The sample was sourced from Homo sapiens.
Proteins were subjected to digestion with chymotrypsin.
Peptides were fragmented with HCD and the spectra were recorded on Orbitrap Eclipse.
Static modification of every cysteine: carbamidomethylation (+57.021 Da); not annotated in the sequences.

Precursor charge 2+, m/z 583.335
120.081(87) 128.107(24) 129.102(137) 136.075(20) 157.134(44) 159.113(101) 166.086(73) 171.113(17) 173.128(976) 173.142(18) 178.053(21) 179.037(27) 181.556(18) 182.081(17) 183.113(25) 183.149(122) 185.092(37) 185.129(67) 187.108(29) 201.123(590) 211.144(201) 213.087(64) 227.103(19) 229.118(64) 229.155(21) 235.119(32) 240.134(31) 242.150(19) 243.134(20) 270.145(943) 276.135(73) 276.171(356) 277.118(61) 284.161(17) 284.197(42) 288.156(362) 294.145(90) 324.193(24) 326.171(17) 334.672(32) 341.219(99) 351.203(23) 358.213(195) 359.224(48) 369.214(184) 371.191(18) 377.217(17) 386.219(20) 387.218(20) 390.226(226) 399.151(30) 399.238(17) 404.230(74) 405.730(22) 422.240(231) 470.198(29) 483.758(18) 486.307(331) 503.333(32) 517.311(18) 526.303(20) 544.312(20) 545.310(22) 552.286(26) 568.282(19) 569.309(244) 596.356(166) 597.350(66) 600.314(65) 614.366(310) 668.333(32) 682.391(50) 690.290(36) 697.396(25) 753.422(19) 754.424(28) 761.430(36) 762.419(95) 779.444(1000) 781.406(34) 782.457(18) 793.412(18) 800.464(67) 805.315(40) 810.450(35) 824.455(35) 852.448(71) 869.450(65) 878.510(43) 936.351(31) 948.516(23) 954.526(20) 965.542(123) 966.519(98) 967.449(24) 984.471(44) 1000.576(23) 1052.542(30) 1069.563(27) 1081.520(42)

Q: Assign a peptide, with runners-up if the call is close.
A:
1. SISVPIFKQF	secure

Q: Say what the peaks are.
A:
  779.44 y6
  173.13 a2
  270.15 b3-18
  201.12 b2
  288.16 b3
  276.17 int(FK)
  486.31 int(PIFK)
  614.37 int(PIFKQ)
  569.31 y4
  422.24 y3
  390.23 y6^2
  211.14 int(PI)
  358.21 int(PIF)
  369.21 b4-18
  965.54 y8
  183.15 int(PI-28)
  159.11 int(SV-28)
  762.42 y6-17
  294.15 y2
  120.08 imm(F)
  404.23 y3-18
  166.09 y1
  276.14 y2-18
  277.12 y2-17
  682.39 y5
  878.51 y7
  187.11 int(SV)
  552.29 y4-17
  183.11 b2-18
  1000.58 b9
  948.52 y8-17
  517.31 int(IFKQ)
  284.16 int(SVP)

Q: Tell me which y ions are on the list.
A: y1, y2, y3, y4, y5, y6, y7 and y8.